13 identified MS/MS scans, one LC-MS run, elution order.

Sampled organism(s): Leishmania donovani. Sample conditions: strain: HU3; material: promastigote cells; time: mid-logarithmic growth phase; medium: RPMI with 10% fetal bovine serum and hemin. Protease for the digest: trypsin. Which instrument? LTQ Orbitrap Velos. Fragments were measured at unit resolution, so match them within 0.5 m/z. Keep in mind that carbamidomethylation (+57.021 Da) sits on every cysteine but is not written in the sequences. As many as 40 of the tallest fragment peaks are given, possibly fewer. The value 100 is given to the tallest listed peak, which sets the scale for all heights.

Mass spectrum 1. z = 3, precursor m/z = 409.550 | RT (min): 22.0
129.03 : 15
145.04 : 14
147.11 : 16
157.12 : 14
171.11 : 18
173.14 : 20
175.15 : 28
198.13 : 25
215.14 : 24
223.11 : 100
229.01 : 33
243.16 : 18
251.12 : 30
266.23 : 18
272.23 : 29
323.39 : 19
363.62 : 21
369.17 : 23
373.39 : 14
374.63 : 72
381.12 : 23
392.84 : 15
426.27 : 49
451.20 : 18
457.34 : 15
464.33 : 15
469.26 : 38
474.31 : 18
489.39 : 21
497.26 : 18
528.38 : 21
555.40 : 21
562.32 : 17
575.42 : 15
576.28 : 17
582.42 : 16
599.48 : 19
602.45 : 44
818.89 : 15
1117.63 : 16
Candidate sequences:
1. ATAHYTIQGHK (confidence 99%)
Theoretical neutral mass: 1225.6204 Da
Matched peaks: 147.11 y1, 171.11 y3^2, 469.26 y4, 582.42 y5, 173.14 b2, 381.12 b4, 323.39 b6^2, 129.03 y1-18, 266.23 y2-18, 451.20 y4-18, 145.04 a2

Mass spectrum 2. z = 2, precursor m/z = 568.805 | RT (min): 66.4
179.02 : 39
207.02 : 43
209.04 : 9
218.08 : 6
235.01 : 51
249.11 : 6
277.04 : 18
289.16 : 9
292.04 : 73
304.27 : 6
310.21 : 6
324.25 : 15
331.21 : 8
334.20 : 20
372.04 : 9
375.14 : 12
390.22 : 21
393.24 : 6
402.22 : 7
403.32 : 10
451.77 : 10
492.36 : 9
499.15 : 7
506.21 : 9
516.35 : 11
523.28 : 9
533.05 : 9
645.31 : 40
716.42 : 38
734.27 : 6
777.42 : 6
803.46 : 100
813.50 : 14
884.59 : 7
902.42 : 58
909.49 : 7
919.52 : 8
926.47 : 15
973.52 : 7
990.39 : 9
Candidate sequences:
1. YAVSAENAIAK (confidence 99%)
Theoretical neutral mass: 1135.5873 Da
Matched peaks: 218.08 y2, 331.21 y3, 516.35 y5, 645.31 y6, 716.42 y7, 803.46 y8, 902.42 y9, 451.77 y9^2, 235.01 b2, 334.20 b3, 492.36 b5, 919.52 b9, 990.39 b10, 884.59 y9-18, 403.32 b4-18, 207.02 a2, 393.24 a4

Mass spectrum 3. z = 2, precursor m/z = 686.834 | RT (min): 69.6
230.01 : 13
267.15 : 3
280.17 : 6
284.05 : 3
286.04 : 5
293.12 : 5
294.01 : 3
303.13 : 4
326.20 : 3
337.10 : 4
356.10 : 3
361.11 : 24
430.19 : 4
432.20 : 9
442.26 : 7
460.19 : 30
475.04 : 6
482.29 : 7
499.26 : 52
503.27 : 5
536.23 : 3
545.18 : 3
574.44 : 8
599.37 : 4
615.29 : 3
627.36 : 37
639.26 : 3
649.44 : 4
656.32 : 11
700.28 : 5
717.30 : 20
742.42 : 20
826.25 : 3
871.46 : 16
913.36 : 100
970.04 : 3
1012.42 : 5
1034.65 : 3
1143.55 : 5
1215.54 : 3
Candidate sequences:
1. TQMVPVPSNDER (confidence 90%)
Theoretical neutral mass: 1371.6453 Da
Matched peaks: 717.30 y6, 913.36 y8, 1012.42 y9, 1143.55 y10, 230.01 b2, 361.11 b3, 460.19 b4, 656.32 b6, 286.04 y2-18, 700.28 y6-17, 627.36 y11-18^2, 442.26 b4-18, 639.26 b6-17, 432.20 a4

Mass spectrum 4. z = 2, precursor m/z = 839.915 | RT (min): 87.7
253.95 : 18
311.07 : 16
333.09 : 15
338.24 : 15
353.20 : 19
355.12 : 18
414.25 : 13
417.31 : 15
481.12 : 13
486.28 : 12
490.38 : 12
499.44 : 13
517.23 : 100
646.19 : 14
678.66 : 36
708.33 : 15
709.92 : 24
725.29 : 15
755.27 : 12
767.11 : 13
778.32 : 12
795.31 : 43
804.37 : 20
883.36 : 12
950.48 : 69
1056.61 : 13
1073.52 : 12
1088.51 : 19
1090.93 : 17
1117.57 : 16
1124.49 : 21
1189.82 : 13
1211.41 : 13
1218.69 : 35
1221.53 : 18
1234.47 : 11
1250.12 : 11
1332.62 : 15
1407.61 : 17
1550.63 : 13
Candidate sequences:
1. (ac)-ADTQPAQEAPAADVPR (confidence 90%)
Theoretical neutral mass: 1677.7958 Da
Matched peaks: 486.28 y4, 725.29 y7, 1124.49 y11, 1221.53 y12, 883.36 b8, 1407.61 b14, 253.95 y2-18, 353.20 y3-18, 708.33 y7-17, 778.32 y8-18, 1332.62 y13-17

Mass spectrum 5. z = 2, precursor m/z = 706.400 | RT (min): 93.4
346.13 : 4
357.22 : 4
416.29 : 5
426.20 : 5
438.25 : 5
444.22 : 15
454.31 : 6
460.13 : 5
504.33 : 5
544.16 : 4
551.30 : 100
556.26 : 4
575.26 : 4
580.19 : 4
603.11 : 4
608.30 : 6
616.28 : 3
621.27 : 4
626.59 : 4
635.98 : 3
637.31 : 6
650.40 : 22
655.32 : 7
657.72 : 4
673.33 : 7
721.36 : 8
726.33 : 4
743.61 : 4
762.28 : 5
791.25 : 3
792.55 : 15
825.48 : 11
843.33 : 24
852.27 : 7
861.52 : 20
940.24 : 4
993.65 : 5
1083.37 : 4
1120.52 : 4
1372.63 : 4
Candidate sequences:
1. TSSSGSLAAVPPPLK (confidence 90%)
Theoretical neutral mass: 1410.7718 Da
Matched peaks: 357.22 y3, 454.31 y4, 551.30 y5, 650.40 y6, 721.36 y7, 792.55 y8, 762.28 b9, 861.52 b10, 673.33 b8-18, 843.33 b10-18

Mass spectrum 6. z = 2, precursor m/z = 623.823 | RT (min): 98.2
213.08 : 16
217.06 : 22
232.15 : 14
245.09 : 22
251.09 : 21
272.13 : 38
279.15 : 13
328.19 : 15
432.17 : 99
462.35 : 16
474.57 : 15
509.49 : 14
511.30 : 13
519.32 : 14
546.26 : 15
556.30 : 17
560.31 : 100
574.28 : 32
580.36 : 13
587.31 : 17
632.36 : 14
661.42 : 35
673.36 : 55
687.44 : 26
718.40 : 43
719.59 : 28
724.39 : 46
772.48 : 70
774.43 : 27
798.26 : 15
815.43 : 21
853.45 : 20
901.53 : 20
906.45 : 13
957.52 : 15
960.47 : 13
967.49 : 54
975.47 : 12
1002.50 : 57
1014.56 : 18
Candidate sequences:
1. MITEVLQCPR (confidence 99%)
Theoretical neutral mass: 1245.6210 Da
Matched peaks: 272.13 y2, 432.17 y3, 560.31 y4, 673.36 y5, 772.48 y6, 901.53 y7, 1002.50 y8, 245.09 b2, 574.28 b5, 687.44 b6, 815.43 b7, 975.47 b8, 328.19 b3-18, 556.30 b5-18, 957.52 b8-18, 217.06 a2, 546.26 a5

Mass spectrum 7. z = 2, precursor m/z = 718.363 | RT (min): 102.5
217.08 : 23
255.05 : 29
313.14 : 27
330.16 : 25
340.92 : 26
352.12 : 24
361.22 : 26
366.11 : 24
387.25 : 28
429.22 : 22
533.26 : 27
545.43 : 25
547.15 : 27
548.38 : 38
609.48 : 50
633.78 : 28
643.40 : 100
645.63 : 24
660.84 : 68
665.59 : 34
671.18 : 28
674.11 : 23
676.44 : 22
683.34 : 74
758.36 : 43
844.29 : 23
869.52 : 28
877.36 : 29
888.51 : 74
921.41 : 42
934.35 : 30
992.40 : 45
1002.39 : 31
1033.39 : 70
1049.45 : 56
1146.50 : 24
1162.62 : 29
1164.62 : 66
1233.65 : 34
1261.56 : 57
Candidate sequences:
1. DRFENMGAQLVR (confidence 99%)
Theoretical neutral mass: 1434.7038 Da
Matched peaks: 387.25 y3, 643.40 y6, 888.51 y8, 1164.62 y10, 660.84 y11^2, 548.38 b4, 921.41 b8, 1049.45 b9, 1162.62 b10, 1261.56 b11, 1146.50 y10-18, 255.05 b2-17

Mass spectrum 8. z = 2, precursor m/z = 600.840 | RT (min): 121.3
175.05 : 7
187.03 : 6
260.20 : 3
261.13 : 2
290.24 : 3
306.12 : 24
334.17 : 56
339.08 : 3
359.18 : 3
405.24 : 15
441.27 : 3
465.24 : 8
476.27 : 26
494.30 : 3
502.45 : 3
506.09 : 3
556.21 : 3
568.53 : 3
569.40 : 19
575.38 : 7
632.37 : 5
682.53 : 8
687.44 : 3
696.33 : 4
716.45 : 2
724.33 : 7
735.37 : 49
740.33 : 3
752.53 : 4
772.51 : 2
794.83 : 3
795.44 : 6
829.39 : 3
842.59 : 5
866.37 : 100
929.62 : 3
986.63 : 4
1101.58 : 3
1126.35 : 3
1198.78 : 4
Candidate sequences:
1. VGDSCIPLVLK (confidence 90%)
Theoretical neutral mass: 1199.6584 Da
Matched peaks: 260.20 y2, 569.40 y5, 682.53 y6, 929.62 y8, 465.24 y8^2, 1101.58 y10, 359.18 b4, 632.37 b6

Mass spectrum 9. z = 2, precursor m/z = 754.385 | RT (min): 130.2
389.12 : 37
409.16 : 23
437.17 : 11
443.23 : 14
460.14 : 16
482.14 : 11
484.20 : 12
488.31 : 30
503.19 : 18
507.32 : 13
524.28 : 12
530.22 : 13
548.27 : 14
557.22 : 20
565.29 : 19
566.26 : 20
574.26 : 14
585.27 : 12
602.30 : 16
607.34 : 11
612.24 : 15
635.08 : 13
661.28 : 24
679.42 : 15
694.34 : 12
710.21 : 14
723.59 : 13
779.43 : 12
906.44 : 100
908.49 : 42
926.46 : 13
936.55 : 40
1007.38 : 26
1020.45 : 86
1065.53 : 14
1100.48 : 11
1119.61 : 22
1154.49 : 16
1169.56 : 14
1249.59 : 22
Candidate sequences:
1. GAIFVNPDGIEYGR (confidence 90%)
Theoretical neutral mass: 1506.7467 Da
Matched peaks: 524.28 y4, 694.34 y6, 906.44 y8, 1020.45 y9, 1119.61 y10, 389.12 b4, 488.31 b5, 602.30 b6, 1249.59 y11-17, 585.27 b6-17, 574.26 a6

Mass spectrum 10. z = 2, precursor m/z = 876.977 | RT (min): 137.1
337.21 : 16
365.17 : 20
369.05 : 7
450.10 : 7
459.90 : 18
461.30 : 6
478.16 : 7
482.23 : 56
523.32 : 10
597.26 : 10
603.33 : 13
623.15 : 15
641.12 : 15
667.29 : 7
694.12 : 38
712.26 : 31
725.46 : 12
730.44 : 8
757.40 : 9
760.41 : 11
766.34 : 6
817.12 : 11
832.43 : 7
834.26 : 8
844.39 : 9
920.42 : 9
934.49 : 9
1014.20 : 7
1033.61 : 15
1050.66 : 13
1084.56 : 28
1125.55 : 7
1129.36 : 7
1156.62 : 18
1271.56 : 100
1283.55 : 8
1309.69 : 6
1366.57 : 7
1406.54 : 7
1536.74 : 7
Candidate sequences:
1. YIYTKPINYDPPAVV (confidence 90%)
Theoretical neutral mass: 1751.9134 Da
Matched peaks: 482.23 y5, 597.26 y6, 760.41 y7, 1084.56 y10, 766.34 b6, 1156.62 b9, 1271.56 b10, 1536.74 b13, 523.32 b4-18

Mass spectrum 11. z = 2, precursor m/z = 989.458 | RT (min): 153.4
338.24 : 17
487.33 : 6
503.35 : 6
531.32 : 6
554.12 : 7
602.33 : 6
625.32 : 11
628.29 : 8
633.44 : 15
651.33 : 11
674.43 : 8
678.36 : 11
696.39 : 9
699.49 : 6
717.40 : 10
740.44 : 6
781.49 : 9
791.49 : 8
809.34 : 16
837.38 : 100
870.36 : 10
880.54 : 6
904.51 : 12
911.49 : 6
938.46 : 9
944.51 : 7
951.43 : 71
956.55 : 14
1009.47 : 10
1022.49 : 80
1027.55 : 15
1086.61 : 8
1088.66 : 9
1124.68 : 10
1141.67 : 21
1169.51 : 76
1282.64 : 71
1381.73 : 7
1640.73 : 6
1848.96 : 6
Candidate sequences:
1. YFDGGGVLFANPDATDYR (confidence 99%)
Theoretical neutral mass: 1976.8905 Da
Matched peaks: 338.24 y2, 554.12 y4, 625.32 y5, 740.44 y6, 837.38 y7, 951.43 y8, 1022.49 y9, 1169.51 y10, 1282.64 y11, 1381.73 y12, 696.39 b7, 809.34 b8, 956.55 b9, 1027.55 b10, 1141.67 b11, 1640.73 b16, 678.36 b7-18, 791.49 b8-18, 938.46 b9-18, 1009.47 b10-18, 1124.68 b11-17, 781.49 a8

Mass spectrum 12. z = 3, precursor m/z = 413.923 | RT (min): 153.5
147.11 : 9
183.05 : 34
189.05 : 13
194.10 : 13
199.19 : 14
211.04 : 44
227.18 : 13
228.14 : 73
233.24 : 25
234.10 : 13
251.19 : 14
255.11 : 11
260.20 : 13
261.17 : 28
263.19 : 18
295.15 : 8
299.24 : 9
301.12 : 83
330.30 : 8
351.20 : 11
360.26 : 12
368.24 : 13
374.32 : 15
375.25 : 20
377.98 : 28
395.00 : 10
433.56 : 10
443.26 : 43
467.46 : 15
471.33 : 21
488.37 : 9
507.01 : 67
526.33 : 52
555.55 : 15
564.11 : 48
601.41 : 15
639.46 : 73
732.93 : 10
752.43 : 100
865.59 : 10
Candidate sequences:
1. LNFLLLEHIK (confidence 99%)
Theoretical neutral mass: 1238.7387 Da
Matched peaks: 147.11 y1, 260.20 y2, 199.19 y3^2, 526.33 y4, 639.46 y5, 752.43 y6, 865.59 y7, 433.56 y7^2, 507.01 y8^2, 564.11 y9^2, 228.14 b2, 375.25 b3, 488.37 b4, 601.41 b5, 301.12 b5^2, 471.33 b4-17

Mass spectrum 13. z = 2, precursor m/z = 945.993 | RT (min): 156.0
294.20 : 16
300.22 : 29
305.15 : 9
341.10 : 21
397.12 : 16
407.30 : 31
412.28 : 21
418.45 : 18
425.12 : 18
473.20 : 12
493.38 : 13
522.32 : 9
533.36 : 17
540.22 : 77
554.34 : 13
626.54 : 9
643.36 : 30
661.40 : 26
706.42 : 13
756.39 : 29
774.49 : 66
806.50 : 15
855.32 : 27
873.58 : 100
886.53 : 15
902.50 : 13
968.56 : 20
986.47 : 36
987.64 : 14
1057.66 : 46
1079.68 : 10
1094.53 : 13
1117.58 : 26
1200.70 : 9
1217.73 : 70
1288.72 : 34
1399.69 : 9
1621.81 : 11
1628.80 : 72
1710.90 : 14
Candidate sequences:
1. VYPDQACAIVLQDLGTK (confidence 99%)
Theoretical neutral mass: 1889.9557 Da
Matched peaks: 305.15 y3, 418.45 y4, 533.36 y5, 661.40 y6, 774.49 y7, 873.58 y8, 986.47 y9, 1057.66 y10, 1217.73 y11, 1288.72 y12, 1628.80 y15, 1117.58 b10, 643.36 y6-18, 756.39 y7-18, 968.56 y9-18, 1200.70 y11-17, 1399.69 y13-17, 987.64 y9 isotope